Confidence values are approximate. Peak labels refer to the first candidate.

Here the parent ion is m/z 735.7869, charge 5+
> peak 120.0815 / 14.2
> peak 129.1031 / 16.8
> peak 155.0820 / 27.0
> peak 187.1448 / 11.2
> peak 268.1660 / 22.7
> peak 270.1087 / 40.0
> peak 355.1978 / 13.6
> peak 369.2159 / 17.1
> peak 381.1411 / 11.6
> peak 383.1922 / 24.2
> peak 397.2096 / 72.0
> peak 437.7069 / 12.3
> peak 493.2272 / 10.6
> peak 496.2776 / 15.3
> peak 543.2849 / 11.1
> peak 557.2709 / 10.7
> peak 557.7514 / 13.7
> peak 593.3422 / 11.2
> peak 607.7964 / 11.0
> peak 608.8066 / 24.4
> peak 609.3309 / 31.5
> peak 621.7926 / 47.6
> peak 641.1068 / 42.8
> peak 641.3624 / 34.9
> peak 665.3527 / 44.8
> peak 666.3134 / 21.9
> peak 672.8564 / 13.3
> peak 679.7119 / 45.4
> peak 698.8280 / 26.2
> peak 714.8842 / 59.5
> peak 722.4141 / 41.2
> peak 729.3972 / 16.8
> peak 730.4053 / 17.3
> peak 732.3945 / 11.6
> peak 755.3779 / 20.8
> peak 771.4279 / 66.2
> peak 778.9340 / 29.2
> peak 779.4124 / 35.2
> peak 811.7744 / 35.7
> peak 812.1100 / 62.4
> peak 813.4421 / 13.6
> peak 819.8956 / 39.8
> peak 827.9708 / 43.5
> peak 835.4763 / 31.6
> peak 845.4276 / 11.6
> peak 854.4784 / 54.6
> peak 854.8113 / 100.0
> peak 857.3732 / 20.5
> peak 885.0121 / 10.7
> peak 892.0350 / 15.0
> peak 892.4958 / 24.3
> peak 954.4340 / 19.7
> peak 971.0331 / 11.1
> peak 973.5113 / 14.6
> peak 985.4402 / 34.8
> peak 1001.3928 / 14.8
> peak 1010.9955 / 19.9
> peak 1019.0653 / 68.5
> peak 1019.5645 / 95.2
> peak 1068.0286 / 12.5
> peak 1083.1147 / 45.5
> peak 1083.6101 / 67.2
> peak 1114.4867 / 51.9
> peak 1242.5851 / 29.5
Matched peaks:
ion	m/z
y5	593.34
y6	730.41
y7	845.43
y8	973.51
y10^2	608.81
y11^2	665.35
y12^2	714.88
y13^2	771.43
y14^2	827.97
y18^2	1019.07
y18^3	679.71
y22^3	811.77
b10^2	557.27
b11	1242.59
b11^2	621.79
b13^2	698.83
b14^2	755.38
b15^2	819.90
b18^2	954.43
b19^2	1011.00
int. PGL	268.17
int. PGD	270.11
int. PGDI	383.19
int. EPGL	397.21
int. PGDII	496.28
imm(F)	120.08
y22^3 13C	812.11
y18^2 13C	1019.56
ID: KITFHGEGDQEPGLEPGDIIIVLDQKDHAVFTR
Confidence: confident, 99%
Mods: none
Monoisotopic mass: 3673.8740 Da
Mass error: +6.5 ppm
Cleavages seen: 15 of 32
From protein: DnaJ homolog subfamily A member 1 (DNAJA1, P31689)
Taxon: Homo sapiens
Observed mass: 3673.898 Da
Order taken from the database: K1-Q10, P12-G13, P16-D18, D24-Q25, A29-R33

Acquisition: Taxon: Homo sapiens. Tandem mass spectra were obtained by HCD.